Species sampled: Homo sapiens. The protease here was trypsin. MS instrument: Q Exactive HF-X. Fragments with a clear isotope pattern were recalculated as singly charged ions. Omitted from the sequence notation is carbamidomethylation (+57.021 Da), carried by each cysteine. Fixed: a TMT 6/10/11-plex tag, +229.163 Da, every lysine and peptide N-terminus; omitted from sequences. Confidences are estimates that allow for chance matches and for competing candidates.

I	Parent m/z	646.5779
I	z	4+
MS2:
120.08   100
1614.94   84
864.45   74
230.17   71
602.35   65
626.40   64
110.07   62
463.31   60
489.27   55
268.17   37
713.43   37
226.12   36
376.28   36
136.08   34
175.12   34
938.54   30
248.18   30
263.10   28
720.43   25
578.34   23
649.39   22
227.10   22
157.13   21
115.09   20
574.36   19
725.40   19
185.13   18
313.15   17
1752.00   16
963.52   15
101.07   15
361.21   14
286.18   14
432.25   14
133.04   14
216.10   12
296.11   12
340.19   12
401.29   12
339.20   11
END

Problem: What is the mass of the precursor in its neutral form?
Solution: 2582.282 Da; that is (m/z − 1.00728) times 4.

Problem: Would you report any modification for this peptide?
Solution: Nope.

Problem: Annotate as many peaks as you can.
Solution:
- 175.12: y1
- 401.29: y3
- 626.40: y5
- 713.43: y6
- 938.54: y8
- 361.21: b1
- 432.25: b2
- 489.27: b3
- 602.35: b4
- 864.45: b6
- 963.52: b7
- 574.36: a4
- 216.10: NT internal
- 226.12: PQ internal
- 263.10: FD internal
- 313.15: SPQ internal
- 339.20: PQL internal
- 101.07: imm Q
- 120.08: imm F
- 133.04: imm C(cam)
- 136.08: imm Y
- 230.17: whole tag

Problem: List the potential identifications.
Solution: MAGIFDVNTCYGSPQSPQLIR, 99%